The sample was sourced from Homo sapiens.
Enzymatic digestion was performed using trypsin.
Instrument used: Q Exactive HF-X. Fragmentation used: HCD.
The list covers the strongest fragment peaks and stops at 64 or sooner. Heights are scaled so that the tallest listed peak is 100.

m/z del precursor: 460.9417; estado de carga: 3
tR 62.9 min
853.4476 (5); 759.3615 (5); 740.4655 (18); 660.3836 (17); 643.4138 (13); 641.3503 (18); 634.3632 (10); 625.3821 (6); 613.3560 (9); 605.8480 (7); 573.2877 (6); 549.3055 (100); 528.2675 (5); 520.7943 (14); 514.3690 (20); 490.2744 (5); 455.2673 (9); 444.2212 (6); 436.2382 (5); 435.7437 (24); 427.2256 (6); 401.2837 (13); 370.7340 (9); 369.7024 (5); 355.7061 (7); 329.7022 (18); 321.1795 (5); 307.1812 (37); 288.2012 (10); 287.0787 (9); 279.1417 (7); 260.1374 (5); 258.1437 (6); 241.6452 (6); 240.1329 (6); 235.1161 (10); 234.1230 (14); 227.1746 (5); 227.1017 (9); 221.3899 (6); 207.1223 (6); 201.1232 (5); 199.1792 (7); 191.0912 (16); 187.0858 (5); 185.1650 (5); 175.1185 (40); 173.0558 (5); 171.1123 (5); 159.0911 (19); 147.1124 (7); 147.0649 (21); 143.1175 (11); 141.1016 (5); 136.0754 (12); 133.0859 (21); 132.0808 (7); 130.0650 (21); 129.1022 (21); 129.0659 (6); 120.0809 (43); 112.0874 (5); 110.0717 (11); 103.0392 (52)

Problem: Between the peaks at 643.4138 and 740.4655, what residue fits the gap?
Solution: Taking the difference yields 97.0517, in agreement with proline (P), residue mass 97.0528.

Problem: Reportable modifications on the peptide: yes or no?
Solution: Nope.

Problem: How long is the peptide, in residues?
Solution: 11 residues.

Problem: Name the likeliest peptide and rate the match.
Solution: LGRQWPELLLR 0.99

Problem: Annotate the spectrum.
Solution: immonium R-17 = 112.0874; a2 = 143.1175; immonium W = 159.0911; b2 = 171.1123; y1 = 175.1185; y2 = 288.2012; b5^2 = 321.1795; b6^2 = 369.7024; y6^2 = 370.7340; y3 = 401.2837; b4 = 455.2673; y4 = 514.3690; internal GRQW = 528.2675; y9^2 = 605.8480; a5 = 613.3560; y10^2 = 634.3632; b5 = 641.3503; y5 = 643.4138; y6 = 740.4655

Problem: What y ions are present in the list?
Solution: y1, y2, y3, y4, y5, y6, y9 and y10.

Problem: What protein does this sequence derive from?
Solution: Putative FERM domain-containing protein FRMD8P1 (FRMD8P1, Q9BZ68), residues 97 to 107; the same sequence is also encoded elsewhere (other genes: 1).

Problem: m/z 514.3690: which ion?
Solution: Peak at m/z 514.3690, assigned y4: the last 4 residues (LLLR), charge 1+.